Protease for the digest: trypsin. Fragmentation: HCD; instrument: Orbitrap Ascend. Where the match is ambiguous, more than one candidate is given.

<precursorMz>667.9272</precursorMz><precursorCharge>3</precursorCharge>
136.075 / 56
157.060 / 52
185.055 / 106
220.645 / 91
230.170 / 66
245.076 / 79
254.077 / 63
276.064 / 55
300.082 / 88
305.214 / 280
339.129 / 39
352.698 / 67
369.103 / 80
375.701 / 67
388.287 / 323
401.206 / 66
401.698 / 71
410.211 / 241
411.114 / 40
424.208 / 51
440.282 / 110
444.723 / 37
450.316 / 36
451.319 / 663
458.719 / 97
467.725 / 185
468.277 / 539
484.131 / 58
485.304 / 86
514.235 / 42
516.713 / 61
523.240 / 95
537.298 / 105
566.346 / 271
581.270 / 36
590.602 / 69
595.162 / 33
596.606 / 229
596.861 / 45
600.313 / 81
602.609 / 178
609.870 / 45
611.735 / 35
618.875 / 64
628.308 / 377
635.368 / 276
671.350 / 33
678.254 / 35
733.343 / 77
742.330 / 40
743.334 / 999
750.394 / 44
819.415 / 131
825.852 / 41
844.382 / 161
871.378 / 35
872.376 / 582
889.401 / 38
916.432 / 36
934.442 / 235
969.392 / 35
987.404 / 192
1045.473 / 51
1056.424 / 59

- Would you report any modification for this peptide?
  Yes, this peptide carries a TMTpro tag on the N-terminus, carbamidomethylation on C2, phosphorylation on S6, phosphorylation on S8 and a TMTpro tag on K10.

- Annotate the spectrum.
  {"451.319": "y1 +K(tmtpro)", "566.346": "y2 +D", "733.343": "y3 +S(ph)", "468.277": "b1 +(tmtpro)-Y", "628.308": "b2 +C(cam)", "743.334": "b3 +D", "872.376": "b4 +E", "987.404": "b5 +D", "635.368": "y3-H3PO4", "750.394": "y4-H3PO4", "375.701": "y4-H3PO4^2", "516.713": "y6-H3PO4^2", "969.392": "b5-H2O", "1056.424": "b6-H3PO4", "440.282": "a1", "600.313": "a2", "844.382": "a4", "245.076": "DE internal", "276.064": "C(cam)D internal", "136.075": "Imm-Y", "305.214": "intact tag"}

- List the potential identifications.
  (tmtpro)-YC(cam)DEDS(ph)DS(ph)DK(tmtpro)
ID confidence: confident, 99%

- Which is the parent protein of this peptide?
  E3 ubiquitin-protein ligase Praja-1 (PJA1, Q8NG27), residues 360 to 369.

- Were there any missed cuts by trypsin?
  Zero.